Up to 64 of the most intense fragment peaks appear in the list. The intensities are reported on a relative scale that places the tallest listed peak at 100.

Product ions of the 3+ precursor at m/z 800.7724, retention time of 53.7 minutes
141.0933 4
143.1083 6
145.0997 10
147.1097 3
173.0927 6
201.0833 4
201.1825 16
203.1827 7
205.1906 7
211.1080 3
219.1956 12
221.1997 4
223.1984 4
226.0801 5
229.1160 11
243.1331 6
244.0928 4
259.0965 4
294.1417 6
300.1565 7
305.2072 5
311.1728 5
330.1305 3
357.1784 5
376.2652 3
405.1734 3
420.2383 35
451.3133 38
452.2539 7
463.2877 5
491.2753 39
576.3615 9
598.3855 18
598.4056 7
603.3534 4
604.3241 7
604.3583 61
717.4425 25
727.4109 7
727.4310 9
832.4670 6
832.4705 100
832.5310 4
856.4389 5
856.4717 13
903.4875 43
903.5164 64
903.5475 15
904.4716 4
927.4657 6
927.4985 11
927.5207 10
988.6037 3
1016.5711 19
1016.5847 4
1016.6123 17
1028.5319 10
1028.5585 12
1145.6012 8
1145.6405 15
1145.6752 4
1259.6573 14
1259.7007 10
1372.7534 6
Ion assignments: 451.3133 y1 +K(+304.21); 598.3855 y2 +F; 727.4310 y3 +E; 856.4717 y4 +E; 927.4985 y5 +A; 1028.5585 y6 +T; 420.2383 b1 +(+304.21)-D; 491.2753 b2 +A; 604.3583 b3 +I; 717.4425 b4 +L; 832.4705 b5 +D; 903.5164 b6 +A; 1016.5847 b7 +L; 1145.6405 b8 +E; 1259.6573 b9 +N; 1372.7534 b10 +L; 463.2877 a2; 576.3615 a3; 173.0927 TA internal; 226.0801 EN-H2O internal; 229.1160 LD internal; 243.1331 LE internal; 244.0928 EN internal; 300.1565 LDA internal; 330.1305 AEE internal; 357.1784 LEN internal
Best match: (+304.21)-DAILDALENLTAEEFK(+304.21), very high
Mods: an iTRAQ 8-plex tag on the N-terminus and an iTRAQ 8-plex tag on K16; Theoretical neutral mass: 2399.3045 Da; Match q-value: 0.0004; Neutral mass: 2399.295 Da; Stretches of unproven order: none

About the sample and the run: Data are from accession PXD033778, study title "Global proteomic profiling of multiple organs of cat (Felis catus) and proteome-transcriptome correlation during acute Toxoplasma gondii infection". Organism: Felis catus. Cats were orally infected with Toxoplasma gondii PRU cysts or given PBS, and six organs were harvested on day 7 post-infection. iTRAQ 8-plex proteomics compared infected and control cats in each organ. The protease here was trypsin. Spectra were acquired on TripleTOF 5600.